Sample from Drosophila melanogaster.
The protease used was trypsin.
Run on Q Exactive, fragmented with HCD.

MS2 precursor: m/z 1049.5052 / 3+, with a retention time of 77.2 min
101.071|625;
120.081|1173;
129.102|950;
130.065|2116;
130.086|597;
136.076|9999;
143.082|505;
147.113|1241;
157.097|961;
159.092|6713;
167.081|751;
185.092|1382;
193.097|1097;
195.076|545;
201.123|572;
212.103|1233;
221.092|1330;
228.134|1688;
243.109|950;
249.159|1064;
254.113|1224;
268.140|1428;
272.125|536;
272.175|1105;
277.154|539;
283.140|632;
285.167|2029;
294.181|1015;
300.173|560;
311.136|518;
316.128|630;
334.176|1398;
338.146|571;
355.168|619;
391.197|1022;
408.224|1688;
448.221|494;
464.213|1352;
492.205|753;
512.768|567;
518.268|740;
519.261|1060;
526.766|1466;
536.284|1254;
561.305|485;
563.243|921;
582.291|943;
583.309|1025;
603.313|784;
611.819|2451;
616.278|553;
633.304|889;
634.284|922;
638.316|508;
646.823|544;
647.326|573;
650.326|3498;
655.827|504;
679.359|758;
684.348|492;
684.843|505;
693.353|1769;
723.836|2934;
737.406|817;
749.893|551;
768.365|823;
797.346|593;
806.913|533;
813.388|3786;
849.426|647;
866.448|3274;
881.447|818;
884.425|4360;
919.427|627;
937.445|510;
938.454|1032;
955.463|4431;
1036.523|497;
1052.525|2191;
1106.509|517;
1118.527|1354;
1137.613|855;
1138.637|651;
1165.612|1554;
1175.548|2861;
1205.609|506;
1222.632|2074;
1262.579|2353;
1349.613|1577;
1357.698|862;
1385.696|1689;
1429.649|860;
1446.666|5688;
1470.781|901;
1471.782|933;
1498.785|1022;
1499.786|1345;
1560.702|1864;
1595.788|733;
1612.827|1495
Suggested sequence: QRPGQGLEWIGYINPSTGYTDYNQNFK
Estimated probability: 99%
Modifications: none
Chemical formula: C142H204N38O44
Theoretical neutral mass: 3145.4894 Da
Precursor mass error: +1.4 ppm
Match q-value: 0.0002
Protein: BerH2-scFv-hpRNase (B0AZK4)
Location: 59-85
Measured neutral mass: 3145.494 Da
Order not shown by the fragments: Q1-R2, P3-L7, P15-D21
Fragment ions:
136.076  imm Y
159.092  imm W
813.388  y(6)
650.326  y(5)
866.448  b(8)
611.819  b(11)^2
1052.525  b(9)
1222.632  b(11)
285.167  b(2)
693.353  b(12)^2
1385.696  b(12)
228.134  internal IN
408.224  y(3)
1165.612  b(10)
1612.827  b(14)
526.766  b(9)^2
268.140  b(2)-NH3
334.176  internal IGY
185.092  internal PS
1499.786  b(13) isotope
221.092  internal GY
536.284  y(4)
147.113  y(1)
212.103  internal NP
120.081  imm F
272.175  internal WI-CO
193.097  internal GY-CO
519.261  y(4)-NH3
583.309  b(10)^2
391.197  y(3)-NH3
1498.785  b(13)
294.181  y(2)
157.097  internal PS-CO
129.102  y(1)-H2O
243.109  internal NQ
582.291  internal PGQGLE
1471.782  a(13) isotope
1470.781  a(13)
633.304  y(5)-NH3
1357.698  a(12)
1137.613  a(10)
737.406  b(7)
603.313  b(11)-NH3^2
167.081  internal PS-H2O
518.268  y(4)-H2O
1595.788  b(14)-NH3
849.426  b(8)-NH3
283.140  internal PGQ
316.128  internal EW
101.071  a(1)
130.086  y(1)-NH3
300.173  internal WI
616.278  y(10)-H2O^2
749.893  b(13)^2
277.154  y(2)-NH3
806.913  b(14)^2
1205.609  b(11)-NH3
684.843  b(12)-NH3^2
448.221  internal GYIN
684.348  b(12)-H2O^2